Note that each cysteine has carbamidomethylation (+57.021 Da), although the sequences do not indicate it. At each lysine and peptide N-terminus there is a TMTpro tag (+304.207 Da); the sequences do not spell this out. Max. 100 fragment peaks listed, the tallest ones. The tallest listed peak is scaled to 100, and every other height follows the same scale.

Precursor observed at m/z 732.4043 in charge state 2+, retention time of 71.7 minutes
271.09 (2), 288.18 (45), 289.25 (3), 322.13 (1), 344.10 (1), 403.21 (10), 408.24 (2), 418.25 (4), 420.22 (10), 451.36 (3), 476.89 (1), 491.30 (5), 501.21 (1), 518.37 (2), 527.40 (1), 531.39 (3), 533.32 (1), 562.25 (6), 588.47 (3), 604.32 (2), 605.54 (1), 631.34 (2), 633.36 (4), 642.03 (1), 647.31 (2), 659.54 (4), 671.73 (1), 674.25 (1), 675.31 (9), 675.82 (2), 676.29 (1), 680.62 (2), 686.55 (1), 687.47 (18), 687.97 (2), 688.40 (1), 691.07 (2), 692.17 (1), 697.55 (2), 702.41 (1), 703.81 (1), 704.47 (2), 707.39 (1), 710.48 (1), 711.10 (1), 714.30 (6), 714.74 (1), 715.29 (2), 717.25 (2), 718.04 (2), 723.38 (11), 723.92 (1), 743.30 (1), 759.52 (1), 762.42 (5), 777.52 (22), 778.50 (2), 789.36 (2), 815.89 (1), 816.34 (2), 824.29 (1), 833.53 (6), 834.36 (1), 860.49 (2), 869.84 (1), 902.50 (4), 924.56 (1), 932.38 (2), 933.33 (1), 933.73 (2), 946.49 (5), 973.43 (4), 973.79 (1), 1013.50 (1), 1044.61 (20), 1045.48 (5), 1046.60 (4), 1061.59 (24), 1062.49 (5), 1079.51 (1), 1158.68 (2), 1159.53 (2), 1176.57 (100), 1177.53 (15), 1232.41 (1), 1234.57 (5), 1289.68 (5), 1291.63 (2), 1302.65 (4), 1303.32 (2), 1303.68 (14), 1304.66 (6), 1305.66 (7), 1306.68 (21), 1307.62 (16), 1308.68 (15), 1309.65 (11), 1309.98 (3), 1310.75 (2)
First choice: DAALSAIDDIR [99%]
Chemical formula: C56[13C]7H107N15[15N]2O22; Source protein: Ribonuclease VapC (vapC, A0A291QBY9); Location: 56-66; Residues the ladder does not order: none
Peak identities:
ion	m/z
b9	1176.57
y2	288.18
b8	1061.59
y10	1044.61
b9 M+1	1177.53
parent-H2O^2+	723.38
y3	403.21
b1	420.22
b4	675.31
b3	562.25
b6	833.53
b10	1289.68
b7	946.49
b5	762.42
y10 M+1	1045.48
b2	491.30
b8 M+1	1062.49
y9	973.43
y8	902.50
y7	789.36
b6 M+1	834.36

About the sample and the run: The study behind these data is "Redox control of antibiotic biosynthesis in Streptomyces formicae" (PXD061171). Taxon: Streptomyces formicae. Enzyme: trypsin. Fragment spectra were generated by CID and measured on Orbitrap Eclipse. Low-resolution MS/MS; allow 0.5 m/z on fragment masses.